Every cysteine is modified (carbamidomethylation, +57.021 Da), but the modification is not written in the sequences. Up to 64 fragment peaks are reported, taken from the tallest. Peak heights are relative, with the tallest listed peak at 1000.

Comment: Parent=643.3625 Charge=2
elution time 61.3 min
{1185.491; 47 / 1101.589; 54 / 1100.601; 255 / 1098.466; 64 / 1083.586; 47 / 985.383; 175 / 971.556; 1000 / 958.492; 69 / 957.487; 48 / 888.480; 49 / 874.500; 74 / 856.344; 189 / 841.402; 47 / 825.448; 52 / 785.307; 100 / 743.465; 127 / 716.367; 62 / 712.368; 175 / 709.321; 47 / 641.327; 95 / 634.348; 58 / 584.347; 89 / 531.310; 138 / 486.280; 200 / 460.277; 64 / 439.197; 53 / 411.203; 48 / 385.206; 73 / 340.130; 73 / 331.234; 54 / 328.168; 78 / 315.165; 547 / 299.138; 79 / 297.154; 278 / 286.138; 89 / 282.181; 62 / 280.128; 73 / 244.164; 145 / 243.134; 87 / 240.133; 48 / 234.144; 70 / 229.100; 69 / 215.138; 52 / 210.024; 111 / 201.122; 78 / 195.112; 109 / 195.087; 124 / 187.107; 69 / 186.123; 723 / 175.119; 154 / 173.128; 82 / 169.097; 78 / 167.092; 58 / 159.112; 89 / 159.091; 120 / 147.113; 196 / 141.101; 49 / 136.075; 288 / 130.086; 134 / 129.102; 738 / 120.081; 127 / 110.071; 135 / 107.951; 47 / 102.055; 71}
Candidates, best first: {"GKEPMVLAEAIK": "confident, 99%"}
Formula: C57H100N14O17S
Theoretical neutral mass: 1284.7112 Da
Mass error: -0.6 ppm
Share of listed intensity explained: 57%
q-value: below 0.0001
Observed mass: 1284.710 Da
Order taken from the database: G1-K2, V6-L7, A10-I11
Assigned peaks:
102.055  Imm-E
129.102  y1-H2O
130.086  y1-NH3
147.113  y1
169.097  b2-NH3
186.123  b2
229.100  internal PM
297.154  b3-H2O
315.165  b3
328.168  internal PMV
331.234  y3
385.206  internal LAEA
460.277  y4
486.280  y9²⁺
531.310  y5
634.348  parent-H2O²⁺
641.327  internal PMVLAE
743.465  y7
874.500  y8
971.556  y9
1083.586  y10-NH3
1100.601  y10

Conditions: Sample species: Marchantia polymorpha. Thalli with rhizoids ground, urea/DTT extraction, chloroform-methanol precipitation, trypsin digest; pooled library SCX StageTip fractionation; EASY-nLC 1200 C18 nanoLC, Q Exactive Plus, data-dependent Top15 HCD. Conditions of this sample: run type: fraction series; material: thallus with rhizoids; pooled conditions: Tak-1, Tak-2, Mpfer-1, Mpmri-1; extract: strong cation exchange fractionation; fraction: SCX fraction 8. Digest: trypsin. Measured on Q Exactive Plus (HCD).